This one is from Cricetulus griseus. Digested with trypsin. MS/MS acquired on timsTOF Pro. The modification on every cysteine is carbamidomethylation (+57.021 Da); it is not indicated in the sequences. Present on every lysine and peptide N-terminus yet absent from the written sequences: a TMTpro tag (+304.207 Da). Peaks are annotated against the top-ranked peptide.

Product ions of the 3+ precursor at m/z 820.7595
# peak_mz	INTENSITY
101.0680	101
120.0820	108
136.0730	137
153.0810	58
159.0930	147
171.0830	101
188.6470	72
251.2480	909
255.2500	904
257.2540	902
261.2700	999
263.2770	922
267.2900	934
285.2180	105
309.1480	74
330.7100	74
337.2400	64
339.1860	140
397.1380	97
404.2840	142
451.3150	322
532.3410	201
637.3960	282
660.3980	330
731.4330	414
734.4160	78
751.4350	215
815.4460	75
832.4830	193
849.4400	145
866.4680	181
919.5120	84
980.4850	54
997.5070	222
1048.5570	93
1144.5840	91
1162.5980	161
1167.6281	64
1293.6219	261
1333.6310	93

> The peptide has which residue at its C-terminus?
Lysine, K.

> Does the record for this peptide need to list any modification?
No, none to report.

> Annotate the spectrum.
731.4330 [b4]; 660.3980 [b3]; 451.3150 [y1]; 637.3960 [y2]; 1293.6219 [b9]; 997.5070 [y5]; 751.4350 [y3]; 532.3410 [b2]; 832.4830 [b5]; 866.4680 [y4]; 1162.5980 [b8]; 159.0930 [immonium W]; 849.4400 [y4-NH3]; 404.2840 [b1]; 1048.5570 [b7]; 1333.6310 [b10-NH3]; 1144.5840 [b8-H2O]; 919.5120 [b6]; 734.4160 [y3-NH3]; 815.4460 [b5-NH3]; 1167.6281 [y7]; 980.4850 [y5-NH3]

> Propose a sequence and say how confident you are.
VQQATSENMGLMDNWK (prob. 99%)

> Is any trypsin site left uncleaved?
Count: 0.